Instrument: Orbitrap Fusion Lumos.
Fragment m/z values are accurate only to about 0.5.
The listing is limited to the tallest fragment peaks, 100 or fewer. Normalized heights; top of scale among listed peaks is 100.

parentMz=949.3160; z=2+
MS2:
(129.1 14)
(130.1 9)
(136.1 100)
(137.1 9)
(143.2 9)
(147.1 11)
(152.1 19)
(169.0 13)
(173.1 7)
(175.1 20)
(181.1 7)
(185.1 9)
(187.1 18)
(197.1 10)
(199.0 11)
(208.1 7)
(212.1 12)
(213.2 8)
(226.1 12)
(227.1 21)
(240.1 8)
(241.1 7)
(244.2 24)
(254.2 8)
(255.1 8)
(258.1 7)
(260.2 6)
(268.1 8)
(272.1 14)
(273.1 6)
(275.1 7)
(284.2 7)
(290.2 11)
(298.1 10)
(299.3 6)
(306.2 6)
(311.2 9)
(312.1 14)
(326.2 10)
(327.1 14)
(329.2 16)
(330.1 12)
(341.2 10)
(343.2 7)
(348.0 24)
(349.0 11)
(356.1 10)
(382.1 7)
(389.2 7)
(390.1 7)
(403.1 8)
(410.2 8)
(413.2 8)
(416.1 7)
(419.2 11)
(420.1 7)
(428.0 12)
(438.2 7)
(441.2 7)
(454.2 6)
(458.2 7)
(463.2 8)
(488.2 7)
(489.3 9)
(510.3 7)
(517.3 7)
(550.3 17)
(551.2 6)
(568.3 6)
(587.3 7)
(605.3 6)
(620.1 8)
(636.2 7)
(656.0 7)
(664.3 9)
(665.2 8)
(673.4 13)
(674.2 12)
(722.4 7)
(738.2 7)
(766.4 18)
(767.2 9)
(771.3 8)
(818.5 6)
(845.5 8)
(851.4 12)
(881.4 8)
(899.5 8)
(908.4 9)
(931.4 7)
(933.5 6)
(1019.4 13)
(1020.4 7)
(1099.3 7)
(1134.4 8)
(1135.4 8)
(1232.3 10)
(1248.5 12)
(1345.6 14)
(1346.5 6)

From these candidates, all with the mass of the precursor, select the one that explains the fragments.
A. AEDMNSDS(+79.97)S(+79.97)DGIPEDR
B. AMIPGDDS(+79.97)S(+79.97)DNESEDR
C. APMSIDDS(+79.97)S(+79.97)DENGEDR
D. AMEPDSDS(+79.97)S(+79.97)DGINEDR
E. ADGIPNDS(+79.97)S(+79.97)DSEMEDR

Candidate E: ADGIPNDS(+79.97)S(+79.97)DSEMEDR.

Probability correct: 0.98
Ions assigned:
244.2,b3+
175.1,y1+
187.1,b2+
766.4,y6+
550.3,y4+ or b6-H2O+
329.2,a4+
272.1,y2-H2O+
169.0,b2-H2O+
226.1,b3-H2O+
290.2,y2+
419.2,y3+
767.2,y6+ 13C
881.4,y7+
771.3,y12++
722.4,y12-H3PO4++
454.2,b5+
568.3,b6+